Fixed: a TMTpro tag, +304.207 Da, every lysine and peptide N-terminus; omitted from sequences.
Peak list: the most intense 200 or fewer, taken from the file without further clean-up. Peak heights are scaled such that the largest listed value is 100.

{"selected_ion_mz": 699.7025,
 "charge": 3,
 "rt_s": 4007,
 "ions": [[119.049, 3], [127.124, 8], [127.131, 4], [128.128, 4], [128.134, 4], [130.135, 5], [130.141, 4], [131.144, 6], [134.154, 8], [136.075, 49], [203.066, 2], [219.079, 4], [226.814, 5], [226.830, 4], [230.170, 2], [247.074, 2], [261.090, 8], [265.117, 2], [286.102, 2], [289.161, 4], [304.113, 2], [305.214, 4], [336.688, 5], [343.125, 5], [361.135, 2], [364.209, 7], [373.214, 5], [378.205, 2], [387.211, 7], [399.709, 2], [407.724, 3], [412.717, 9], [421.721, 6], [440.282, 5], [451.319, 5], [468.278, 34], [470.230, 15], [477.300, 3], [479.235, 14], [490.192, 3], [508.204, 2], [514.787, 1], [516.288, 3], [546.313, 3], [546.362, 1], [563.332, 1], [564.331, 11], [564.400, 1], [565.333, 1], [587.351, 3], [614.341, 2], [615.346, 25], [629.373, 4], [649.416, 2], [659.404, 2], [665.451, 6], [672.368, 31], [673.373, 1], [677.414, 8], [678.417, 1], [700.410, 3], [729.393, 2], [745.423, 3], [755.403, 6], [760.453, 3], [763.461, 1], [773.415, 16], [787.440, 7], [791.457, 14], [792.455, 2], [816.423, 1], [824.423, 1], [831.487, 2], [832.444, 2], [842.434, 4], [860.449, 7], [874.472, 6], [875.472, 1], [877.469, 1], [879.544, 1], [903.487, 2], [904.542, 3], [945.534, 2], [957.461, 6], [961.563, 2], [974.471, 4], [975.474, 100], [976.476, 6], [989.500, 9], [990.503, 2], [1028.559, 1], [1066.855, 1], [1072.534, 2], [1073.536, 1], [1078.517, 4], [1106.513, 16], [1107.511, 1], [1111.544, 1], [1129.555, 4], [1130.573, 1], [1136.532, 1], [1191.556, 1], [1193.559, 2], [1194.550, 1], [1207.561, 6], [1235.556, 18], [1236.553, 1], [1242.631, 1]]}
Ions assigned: 127.124 reporter ion, 127.131 reporter ion, 128.128 reporter ion, 128.134 reporter ion, 130.135 reporter ion, 130.141 reporter ion, 131.144 reporter ion, 134.154 reporter ion, 289.161 y3, 305.214 cleaved tag, 477.300 b2, 516.288 y5, 564.331 b3, 565.333 b3 isotope, 629.373 y6, 649.416 a4, 659.404 b4-H2O, 677.414 b4, 678.417 b4 isotope, 763.461 a5, 787.440 y8, 791.457 b5, 792.455 b5 isotope, 874.472 y9, 875.472 y9 isotope, 904.542 b6, 961.563 b7, 989.500 y10, 990.503 y10 isotope, 1072.534 y11-CH4SO, 1073.536 y11-CH4SO isotope, 1129.555 y12-CH4SO, 1136.532 y11, 1193.559 y12
Plausible peptides:
1) TASINLGM(ox)N(deam)SSALNIGGR, probability 0.90
Mods: oxidation on M8 and deamidation on N9
Theoretical neutral mass: 2096.0857 Da
Intensity explained: 22%
Backbone bonds with an ion: 12 of 17
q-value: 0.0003
From protein: Outer membrane protein beta-barrel domain-containing protein (Bd3340, Q6MI35)
Neutral mass: 2096.086 Da
Order not shown by the fragments: T1-A2, S11-A12, N14-I15, G16-R18

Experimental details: Enzymatic digestion was performed using trypsin. Measured on Orbitrap Fusion Lumos.